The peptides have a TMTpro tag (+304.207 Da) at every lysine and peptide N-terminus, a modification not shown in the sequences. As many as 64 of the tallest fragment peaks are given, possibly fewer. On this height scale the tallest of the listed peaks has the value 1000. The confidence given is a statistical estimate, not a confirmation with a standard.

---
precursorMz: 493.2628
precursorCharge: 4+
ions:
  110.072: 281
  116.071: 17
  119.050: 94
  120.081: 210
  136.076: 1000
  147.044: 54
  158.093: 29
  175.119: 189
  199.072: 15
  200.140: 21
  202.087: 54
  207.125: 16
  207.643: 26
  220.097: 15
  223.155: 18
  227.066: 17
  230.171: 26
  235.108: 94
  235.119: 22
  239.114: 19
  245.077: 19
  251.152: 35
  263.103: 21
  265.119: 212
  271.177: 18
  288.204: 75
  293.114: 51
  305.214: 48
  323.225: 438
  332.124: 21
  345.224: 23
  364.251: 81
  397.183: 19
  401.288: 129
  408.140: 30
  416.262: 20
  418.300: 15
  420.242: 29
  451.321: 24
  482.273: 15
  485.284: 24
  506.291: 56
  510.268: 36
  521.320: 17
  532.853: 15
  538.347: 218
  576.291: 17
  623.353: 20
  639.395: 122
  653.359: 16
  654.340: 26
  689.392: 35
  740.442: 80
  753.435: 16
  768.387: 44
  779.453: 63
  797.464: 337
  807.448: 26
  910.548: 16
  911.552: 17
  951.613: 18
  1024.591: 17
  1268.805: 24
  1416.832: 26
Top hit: YEDFSNLGTTHLLR (99%)
Molecular formula: C82[13C]7H137N21[15N]2O27; Theoretical neutral mass: 1969.0230 Da; Error: -0.4 ppm; Protein match: Cytochrome b-c1 complex subunit 2, mitochondrial (UQCRC2, P22695); Position in protein: 71-84; Protein's organism: Homo sapiens; Observed mass: 1969.022 Da
Matched peaks: immonium Y at 136.076 | y7 at 797.464 | immonium H at 110.072 | y4 at 538.347 | immonium F at 120.081 | y1 at 175.119 | y3 at 401.288 | y5 at 639.395 | FS internal at 235.108 | y6 at 740.442 | y2 at 288.204 | y7-H2O at 779.453 | whole tag at 305.214 | HL internal at 251.152 | y1-NH3 at 158.093 | DF internal at 263.103 | GTTH internal at 397.183 | TH internal at 239.114 | ED internal at 245.077 | y2-NH3 at 271.177 | HL-CO internal at 223.155 | y4-NH3 at 521.320 | y8 iso1 at 911.552 | y9 at 1024.591 | ED-H2O internal at 227.066 | y8 at 910.548

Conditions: The sample was prepared from Homo sapiens. Enzyme: trypsin. Spectra from Q Exactive HF-X. Processing: isotope clusters collapsed and converted to charge 1; other peaks left as measured.